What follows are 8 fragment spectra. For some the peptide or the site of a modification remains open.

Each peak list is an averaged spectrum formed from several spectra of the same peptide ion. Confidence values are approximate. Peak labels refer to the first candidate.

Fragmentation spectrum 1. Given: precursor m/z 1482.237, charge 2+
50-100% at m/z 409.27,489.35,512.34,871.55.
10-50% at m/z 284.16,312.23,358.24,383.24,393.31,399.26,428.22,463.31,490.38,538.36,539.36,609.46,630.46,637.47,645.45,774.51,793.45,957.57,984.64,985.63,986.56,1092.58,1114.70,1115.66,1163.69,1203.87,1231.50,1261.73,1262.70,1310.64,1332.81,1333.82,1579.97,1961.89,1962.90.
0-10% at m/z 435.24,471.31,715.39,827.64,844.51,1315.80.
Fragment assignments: 489.35 y5, 645.45 y7 +GV, 774.51 y8 +E, 871.55 y9 +P, 985.63 y10 +N, 1114.70 y11 +E, 1261.73 y12 +F, 1332.81 y13 +A, 637.47 b6, 358.24 y4-H2O, 471.31 y5-H2O, 1315.80 y13-NH3, 1203.87 y23-H2O^2, 409.27 b4-H2O, 984.64 b9-H2O, 312.23 a3, 399.26 a4, 512.34 a5, 609.46 a6, 1961.89 b18-NH3 or y19, 490.38 y5 iso1, 986.56 y10 iso1, 1115.66 y11 iso1, 1262.70 y12 iso1, 1333.82 y13 iso1
Matches:
* PLESLPYDSPGQTFVAFENPEGVIATGK, 90%
Bond coverage: 9 of 27

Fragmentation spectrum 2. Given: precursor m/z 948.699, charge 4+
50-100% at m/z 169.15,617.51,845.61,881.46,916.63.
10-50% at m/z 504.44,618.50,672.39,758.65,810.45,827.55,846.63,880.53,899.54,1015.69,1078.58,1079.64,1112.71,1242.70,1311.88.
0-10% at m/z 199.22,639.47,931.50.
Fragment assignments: 504.44 y4, 617.51 y5 +I, 845.61 y7 +EV, 916.63 y8 +A, 1112.71 y10 +VP, 1078.58 y28^3, 672.39 b6-H2O, 810.45 b7-NH3, 880.53 b8-H2O, 881.46 b8-NH3, 758.65 b13-H2O^2, 827.55 b7 or y7-H2O, 899.54 b15^2 or y8-NH3, 618.50 y5 iso1, 846.63 y7 iso1
Matches:
* QVMEAMHAPVYFETYEVHGDM[Oxidation]PTVPAEVIESIR, 85%
Bond coverage: 6 of 32

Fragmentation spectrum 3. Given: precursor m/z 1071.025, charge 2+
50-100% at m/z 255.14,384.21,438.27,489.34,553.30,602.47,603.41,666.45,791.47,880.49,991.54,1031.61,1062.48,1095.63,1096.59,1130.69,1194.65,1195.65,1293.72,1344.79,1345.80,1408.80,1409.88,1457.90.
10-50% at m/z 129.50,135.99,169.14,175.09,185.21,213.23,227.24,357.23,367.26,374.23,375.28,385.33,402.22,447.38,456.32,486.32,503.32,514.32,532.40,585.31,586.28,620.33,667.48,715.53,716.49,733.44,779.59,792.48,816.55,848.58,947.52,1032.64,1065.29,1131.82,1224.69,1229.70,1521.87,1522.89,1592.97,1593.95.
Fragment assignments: 438.27 y4, 553.30 y5 +D, 666.45 y6 +L, 779.59 y7 +L, 880.49 y8 +T, 1095.63 y10 +SQ, 1194.65 y11 +V, 1293.72 y12 +V, 1408.80 y13 +D, 1521.87 y14 +L, 1592.97 y15 +A, 402.22 b4, 620.33 b6 +FA, 733.44 b7 +L, 848.58 b8 +D, 947.52 b9 +V, 255.14 b3-H2O, 384.21 b4-H2O, 374.23 a4, 667.48 y6 iso1, 1096.59 y10 iso1, 1195.65 y11 iso1, 1409.88 y13 iso1, 1522.89 y14 iso1, 1593.95 y15 iso1
Matches:
* NGTEFALDVVSQTLLDM[Oxidation]GSK, 99%
Bond coverage: 12 of 19

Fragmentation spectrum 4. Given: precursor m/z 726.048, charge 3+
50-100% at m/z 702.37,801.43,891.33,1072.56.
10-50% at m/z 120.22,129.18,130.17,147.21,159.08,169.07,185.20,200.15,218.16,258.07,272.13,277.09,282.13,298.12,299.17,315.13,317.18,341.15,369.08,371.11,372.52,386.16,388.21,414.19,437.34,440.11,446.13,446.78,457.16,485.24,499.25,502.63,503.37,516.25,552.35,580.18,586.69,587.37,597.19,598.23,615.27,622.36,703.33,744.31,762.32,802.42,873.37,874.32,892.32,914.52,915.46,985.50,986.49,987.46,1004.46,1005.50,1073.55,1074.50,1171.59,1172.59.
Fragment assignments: 147.21 y1 +K, 218.16 y2 +A, 317.18 y3 +V, 388.21 y4 +A, 703.33 y6 +WQ[Deamidated], 802.42 y7 +V, 915.46 y8 +L, 986.49 y9 +A, 1172.59 y11 +VS, 315.13 b3 +QDA, 386.16 b4 +A, 457.16 b5 +A, 615.27 b7 +GT, 762.32 b8 +F, 891.33 b9 +E, 1004.46 b10 +L, 502.63 b10^2, 552.35 b11^2 +V, 499.25 y5-H2O, 369.08 b4-NH3, 440.11 b5-NH3, 597.19 b7-H2O, 744.31 b8-H2O, 873.37 b9-H2O, 622.36 b13-H2O^2, 586.69 b12-H2O^2 or y11^2, 120.22 immonium F, 159.08 immonium W, 892.32 b9 iso1, 987.46 y9 iso1, 1005.50 b10 iso1
Matches:
* QDAAAGTFELVSALVWQ[Deamidated]AVAK, 99%
Bond coverage: 16 of 20

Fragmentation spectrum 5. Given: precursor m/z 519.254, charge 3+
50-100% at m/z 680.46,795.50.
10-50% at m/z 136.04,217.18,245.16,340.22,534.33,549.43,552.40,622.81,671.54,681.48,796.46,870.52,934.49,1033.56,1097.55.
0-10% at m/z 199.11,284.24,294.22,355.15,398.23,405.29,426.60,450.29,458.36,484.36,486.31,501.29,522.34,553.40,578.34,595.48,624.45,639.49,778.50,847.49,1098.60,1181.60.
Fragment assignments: 522.34 y4, 847.49 y7 +TSH, 934.49 y8 +S, 1097.55 y9 +Y, 549.43 y9^2, 622.81 y10^2 +F, 671.54 y11^2 +P, 355.15 b6^2, 284.24 a3, 136.04 immonium Y, 1098.60 y9 iso1
Matches:
* LTPFYSTSHVM[Oxidation]EK, 90%
Bond coverage: 6 of 12

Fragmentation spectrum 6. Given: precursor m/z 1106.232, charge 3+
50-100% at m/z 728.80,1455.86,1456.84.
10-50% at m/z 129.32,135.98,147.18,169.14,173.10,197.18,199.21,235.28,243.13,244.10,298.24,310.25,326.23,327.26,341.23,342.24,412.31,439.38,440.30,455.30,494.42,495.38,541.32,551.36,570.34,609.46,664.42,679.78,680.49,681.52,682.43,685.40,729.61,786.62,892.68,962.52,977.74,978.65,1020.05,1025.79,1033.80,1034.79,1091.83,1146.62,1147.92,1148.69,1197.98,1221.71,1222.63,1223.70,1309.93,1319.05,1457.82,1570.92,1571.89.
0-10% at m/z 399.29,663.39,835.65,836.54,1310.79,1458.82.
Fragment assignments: 147.18 y1 +K, 310.25 y2 +Y, 494.42 y4 +AL, 609.46 y5 +D, 680.49 y6 +A, 978.65 y9 +NAI, 1456.84 y13, 1571.89 y14 +D, 786.62 y14^2, 892.68 y16^2 +LV, 977.74 y18^2 +GL, 1034.79 y19^2 +N, 1091.83 y20^2 +N, 1147.92 y21^2 +L, 1197.98 y22^2 +V, 243.13 b3 +NGA, 439.38 b5 +PV, 551.36 b6-NH3, 664.42 b7-NH3, 663.39 b7-H2O or y6-NH3, 1025.79 y19-H2O^2 or y28^3, 1319.05 y24^2 or b25^2, 1457.82 y13 iso1
Matches:
* NGAPVEINQVLNNGLLVDPHDQ[Deamidated]NAIADALYK, 45%
* N[Deamidated]GAPVEINQVLNNGLLVDPHDQNAIADALYK, 25%
* NGAPVEINQVLNNGLLVDPHDQN[Deamidated]AIADALYK, 20%
* NGAPVEINQVLNN[Deamidated]GLLVDPHDQNAIADALYK, 5%

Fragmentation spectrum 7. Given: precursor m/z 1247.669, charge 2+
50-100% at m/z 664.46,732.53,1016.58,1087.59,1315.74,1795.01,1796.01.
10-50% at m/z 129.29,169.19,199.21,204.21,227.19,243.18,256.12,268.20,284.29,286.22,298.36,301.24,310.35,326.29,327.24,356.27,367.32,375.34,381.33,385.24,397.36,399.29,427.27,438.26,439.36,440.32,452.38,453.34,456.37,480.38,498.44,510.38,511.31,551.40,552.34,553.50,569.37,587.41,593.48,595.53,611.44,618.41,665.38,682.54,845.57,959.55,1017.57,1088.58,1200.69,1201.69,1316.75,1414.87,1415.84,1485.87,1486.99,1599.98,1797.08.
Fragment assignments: 375.34 y3 +NNK, 618.41 y5 +GW, 732.53 y6 +N, 845.57 y7 +I, 959.55 y8 +N, 1016.58 y9 +G, 1087.59 y10 +A, 1200.69 y11 +I, 1315.74 y12 +D, 1414.87 y13 +V, 1485.87 y14 +A, 1795.01 y17 +PVL, 227.19 b2 +LI, 356.27 b3 +E, 129.29 y1-H2O, 243.18 y2-H2O, 510.38 b5-H2O, 611.44 b6-H2O, 682.54 b7-H2O, 199.21 a2, 1017.57 y9 iso1, 1088.58 y10 iso1, 1201.69 y11 iso1, 1316.75 y12 iso1, 1486.99 y14 iso1, 1796.01 y17 iso1
Matches:
* LIETATAPVLAVDIAGNINGWNNK, 99%
Bond coverage: 14 of 23

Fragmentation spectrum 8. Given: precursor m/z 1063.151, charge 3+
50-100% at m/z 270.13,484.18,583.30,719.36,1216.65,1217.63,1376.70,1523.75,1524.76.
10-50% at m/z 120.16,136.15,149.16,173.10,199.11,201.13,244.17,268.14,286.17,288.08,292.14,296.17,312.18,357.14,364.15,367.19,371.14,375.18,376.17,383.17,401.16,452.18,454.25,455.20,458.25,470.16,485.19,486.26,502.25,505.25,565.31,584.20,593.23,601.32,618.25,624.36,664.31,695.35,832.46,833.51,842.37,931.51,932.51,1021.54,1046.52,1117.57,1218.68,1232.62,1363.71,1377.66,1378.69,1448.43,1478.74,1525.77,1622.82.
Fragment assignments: 376.17 y3 +NSR, 505.25 y4 +E, 618.25 y5 +I, 719.36 y6 +T, 832.46 y7 +I, 931.51 y8 +V, 1046.52 y9 +D, 1117.57 y10 +A, 1232.62 y11 +D, 1363.71 y12 +M, 1478.74 y13 +D, 1021.54 y18^2, 292.14 b2 +MC[Carbamidomethyl], 455.20 b3 +Y, 244.17 y2-H2O, 601.32 y5-NH3, 120.16 immonium F, 136.15 immonium Y, 833.51 y7 iso1, 932.51 y8 iso1
Matches:
* MC[Carbamidomethyl]YSNFN[Deamidated]DIIHSIIDMDADVITIENSR, 50%
* MC[Carbamidomethyl]YSN[Deamidated]FNDIIHSIIDMDADVITIENSR, 50%

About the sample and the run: Organism: Zea mays. Peptide fragmentation: HCD. Fragment m/z values are accurate only to about 0.5.